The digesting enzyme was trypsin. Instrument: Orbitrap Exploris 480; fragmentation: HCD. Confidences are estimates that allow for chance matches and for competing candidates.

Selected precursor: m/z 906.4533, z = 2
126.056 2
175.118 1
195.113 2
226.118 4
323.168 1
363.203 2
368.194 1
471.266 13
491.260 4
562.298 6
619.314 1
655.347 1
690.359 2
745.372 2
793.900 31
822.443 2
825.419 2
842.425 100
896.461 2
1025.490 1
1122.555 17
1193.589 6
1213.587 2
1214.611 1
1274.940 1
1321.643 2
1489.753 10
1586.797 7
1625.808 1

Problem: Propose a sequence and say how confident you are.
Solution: GAPPPAGAAPEAPAADAPQR
Chance of being right: 99%

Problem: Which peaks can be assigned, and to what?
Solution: y1 175.118, PP internal 195.113, b3 226.118, b4 323.168, APPP internal 363.203, PAGAA internal 368.194, y4 471.266, b6 491.260, b8 619.314, b9 690.359, y16(2+) 745.372, y17(2+) 793.900, y8 825.419, y18(2+) 842.425, y9 896.461, y10 1025.490, y11 1122.555, y12 1193.589, y14 1321.643, y16 1489.753, y17 1586.797

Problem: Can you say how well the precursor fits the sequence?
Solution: Computed m/z 906.4554, giving -2.3 ppm error.

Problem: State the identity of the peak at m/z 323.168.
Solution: Assignment for m/z 323.168: b4, i.e. the first 4 residues (GAPP), charge 1+.